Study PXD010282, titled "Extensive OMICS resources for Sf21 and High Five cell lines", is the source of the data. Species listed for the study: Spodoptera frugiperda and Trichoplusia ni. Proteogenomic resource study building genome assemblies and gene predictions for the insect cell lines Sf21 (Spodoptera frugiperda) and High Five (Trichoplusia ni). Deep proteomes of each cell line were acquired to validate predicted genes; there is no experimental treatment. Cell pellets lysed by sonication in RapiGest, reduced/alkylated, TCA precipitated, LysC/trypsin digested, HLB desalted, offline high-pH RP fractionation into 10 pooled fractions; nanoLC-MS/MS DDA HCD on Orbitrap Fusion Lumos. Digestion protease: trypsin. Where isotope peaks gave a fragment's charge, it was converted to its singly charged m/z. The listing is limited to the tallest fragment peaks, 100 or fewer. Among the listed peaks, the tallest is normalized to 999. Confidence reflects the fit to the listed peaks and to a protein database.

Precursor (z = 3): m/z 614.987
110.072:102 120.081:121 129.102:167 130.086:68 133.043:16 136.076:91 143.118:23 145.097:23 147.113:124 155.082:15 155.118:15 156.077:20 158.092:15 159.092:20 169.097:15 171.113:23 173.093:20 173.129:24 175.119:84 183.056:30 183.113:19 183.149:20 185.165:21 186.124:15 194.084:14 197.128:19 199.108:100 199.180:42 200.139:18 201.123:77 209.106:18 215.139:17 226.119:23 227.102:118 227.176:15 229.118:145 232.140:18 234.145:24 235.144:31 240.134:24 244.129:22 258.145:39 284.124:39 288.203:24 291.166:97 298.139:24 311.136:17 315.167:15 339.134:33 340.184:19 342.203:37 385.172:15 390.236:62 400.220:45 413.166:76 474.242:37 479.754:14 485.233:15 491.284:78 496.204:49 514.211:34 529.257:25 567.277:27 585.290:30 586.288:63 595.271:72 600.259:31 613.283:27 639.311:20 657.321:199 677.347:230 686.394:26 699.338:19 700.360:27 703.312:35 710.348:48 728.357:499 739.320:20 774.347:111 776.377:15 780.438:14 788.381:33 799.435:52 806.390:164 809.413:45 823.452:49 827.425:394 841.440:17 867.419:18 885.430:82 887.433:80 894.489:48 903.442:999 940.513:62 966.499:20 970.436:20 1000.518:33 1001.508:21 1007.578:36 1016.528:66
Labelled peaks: 147.113 is y1+ | 234.145 is y2+ | 291.166 is y3+ | 390.236 is y4+ | 491.284 is y5+ | 677.347 is y7+ | 806.390 is y8+ | 903.442 is y9+ | 1016.528 is y10+ | 244.129 is b2+ | 400.220 is b4+ | 529.257 is b5+ | 586.288 is b6+ | 657.321 is b7+ | 728.357 is b8+ | 827.425 is b9+ | 940.513 is b10+ | 129.102 is y1-H2O+ | 130.086 is y1-NH3+ | 788.381 is y8-H2O+ | 885.430 is y9-H2O+ | 226.119 is b2-H2O+ | 227.102 is b2-NH3+ | 284.124 is b3-NH3+ | 639.311 is b7-H2O+ | 710.348 is b8-H2O+ | 809.413 is b9-H2O+ | 700.360 is a8+ | 799.435 is a9+ | 143.118 is internal AV-CO | 171.113 is internal AV | 173.129 is internal TV-CO | 183.113 is internal TV-H2O | 201.123 is internal TV | 229.118 is internal VE | 240.134 is internal TVG-H2O | 258.145 is internal TVG | 413.166 is internal PEGE | 514.211 is internal PEGET | 613.283 is internal PEGETV
Top candidate: KN[Deamidated]GVEGAAVLPEGETVGSK
ID confidence: confident
Chemical formula: C78H131N21O30
Explained intensity: 69%
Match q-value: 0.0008
Measured neutral mass: 1841.939 Da
Residues whose order the peaks leave open: K1-N2, G3-V4, G13-E14